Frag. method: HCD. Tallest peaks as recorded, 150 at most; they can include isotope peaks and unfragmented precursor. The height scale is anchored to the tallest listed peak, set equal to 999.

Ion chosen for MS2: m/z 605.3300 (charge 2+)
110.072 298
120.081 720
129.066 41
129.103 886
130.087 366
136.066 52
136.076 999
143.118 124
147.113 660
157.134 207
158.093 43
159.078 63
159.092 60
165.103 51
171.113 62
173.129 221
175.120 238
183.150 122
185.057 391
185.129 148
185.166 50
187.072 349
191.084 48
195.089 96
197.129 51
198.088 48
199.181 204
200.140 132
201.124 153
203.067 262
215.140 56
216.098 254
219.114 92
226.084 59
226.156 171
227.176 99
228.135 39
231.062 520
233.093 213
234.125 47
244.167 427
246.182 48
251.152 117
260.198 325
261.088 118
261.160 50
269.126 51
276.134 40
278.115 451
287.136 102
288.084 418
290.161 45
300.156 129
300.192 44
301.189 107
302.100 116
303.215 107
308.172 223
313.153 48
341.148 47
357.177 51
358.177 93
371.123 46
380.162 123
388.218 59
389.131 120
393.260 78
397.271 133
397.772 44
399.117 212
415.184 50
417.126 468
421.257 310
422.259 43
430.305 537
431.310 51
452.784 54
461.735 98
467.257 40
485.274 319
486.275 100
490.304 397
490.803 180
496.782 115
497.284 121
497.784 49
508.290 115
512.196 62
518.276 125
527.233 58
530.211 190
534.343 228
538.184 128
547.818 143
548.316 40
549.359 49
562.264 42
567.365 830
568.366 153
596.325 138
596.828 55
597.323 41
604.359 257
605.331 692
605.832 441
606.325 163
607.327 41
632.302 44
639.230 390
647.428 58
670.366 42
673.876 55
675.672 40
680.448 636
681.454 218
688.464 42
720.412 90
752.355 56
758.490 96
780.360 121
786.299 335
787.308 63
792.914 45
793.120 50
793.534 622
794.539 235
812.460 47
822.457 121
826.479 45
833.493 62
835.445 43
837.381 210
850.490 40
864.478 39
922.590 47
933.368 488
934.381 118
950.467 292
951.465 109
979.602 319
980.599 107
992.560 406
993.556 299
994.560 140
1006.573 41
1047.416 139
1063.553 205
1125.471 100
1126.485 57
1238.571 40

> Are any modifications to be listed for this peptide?
Modifications to report: none.

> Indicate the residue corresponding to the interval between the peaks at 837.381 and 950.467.
For a gap of 113.086, the match is leucine or isoleucine (L/I), with residue mass 113.084.

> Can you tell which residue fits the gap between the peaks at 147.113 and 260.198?
The difference is 113.085, which corresponds to leucine or isoleucine (L/I), residue mass 113.084.

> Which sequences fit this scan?
DDGELLHGILK (0.99)

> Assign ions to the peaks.
129.103 y1-18, 567.365 y5, 605.331 prec^2, 147.113 y1, 680.448 y6, 793.534 y7, 430.305 y4, 231.062 b2, 417.126 b4, 605.832 prec^2 iso1, 288.084 b3, 490.304 y9^2, 130.087 y1-17, 260.198 y2, 979.602 y9, 421.257 int. LLHG, 110.072 Imm-H, 950.467 b9, 203.067 a2, 794.539 y7 iso1, 308.172 int. LHG, 681.454 y6 iso1, 399.117 b4-18, 837.381 b8, 1063.553 b10, 530.211 b5, 490.803 y9^2 iso1, 568.366 y5 iso1, 547.818 y10^2, 596.325 prec-18^2, 397.271 y7^2, 300.156 int. GEL, 780.360 b7, 389.131 a4, 302.100 int. DGE, 951.465 b9 iso1, 980.599 y9 iso1, 512.196 b5-18, 596.828 prec-18^2 iso1, 452.784 y8-18^2, 431.310 y4 iso1, 415.184 int. DGEL, 922.590 y8, 397.772 y7^2 iso1, 422.259 int. LLHG iso1, 548.316 y10^2 iso1